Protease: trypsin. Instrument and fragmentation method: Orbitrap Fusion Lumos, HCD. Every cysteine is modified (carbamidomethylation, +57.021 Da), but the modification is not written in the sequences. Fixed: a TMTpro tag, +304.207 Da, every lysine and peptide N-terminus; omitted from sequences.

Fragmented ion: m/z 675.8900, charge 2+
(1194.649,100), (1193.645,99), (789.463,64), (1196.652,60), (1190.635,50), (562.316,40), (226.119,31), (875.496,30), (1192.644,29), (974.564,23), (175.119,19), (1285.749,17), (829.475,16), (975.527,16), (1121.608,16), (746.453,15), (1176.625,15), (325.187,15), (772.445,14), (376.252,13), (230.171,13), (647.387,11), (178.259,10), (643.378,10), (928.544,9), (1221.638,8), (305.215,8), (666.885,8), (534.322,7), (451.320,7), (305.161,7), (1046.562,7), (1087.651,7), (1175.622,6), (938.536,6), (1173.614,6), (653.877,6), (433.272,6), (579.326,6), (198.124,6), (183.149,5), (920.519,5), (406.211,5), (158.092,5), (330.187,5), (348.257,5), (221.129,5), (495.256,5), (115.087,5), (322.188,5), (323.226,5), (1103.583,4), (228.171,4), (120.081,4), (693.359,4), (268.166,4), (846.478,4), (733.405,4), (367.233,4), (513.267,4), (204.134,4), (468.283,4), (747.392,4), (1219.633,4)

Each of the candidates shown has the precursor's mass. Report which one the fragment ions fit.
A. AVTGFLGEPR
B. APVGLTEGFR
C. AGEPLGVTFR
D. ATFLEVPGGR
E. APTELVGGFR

Option C. Ion types: b and y; matched: 3 for A, 4 for B, 10 for C, 3 for D and 4 for E.

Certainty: firm, 99%
Peak identities: {"imm. F": 120.081, "y1-NH3": 158.092, "y1": 175.119, "int PLG": 268.166, "y2-NH3": 305.161, "whole tag": 305.215, "y2": 322.188, "a1": 348.257, "int PLGV": 367.233, "b1": 376.252, "y3-NH3": 406.211, "b2": 433.272, "int PLGVT": 468.283, "a3": 534.322, "b3": 562.316, "y5": 579.326, "precursor-H2O²⁺": 666.885, "y7": 789.463, "b6": 829.475, "b7": 928.544, "y9": 975.527}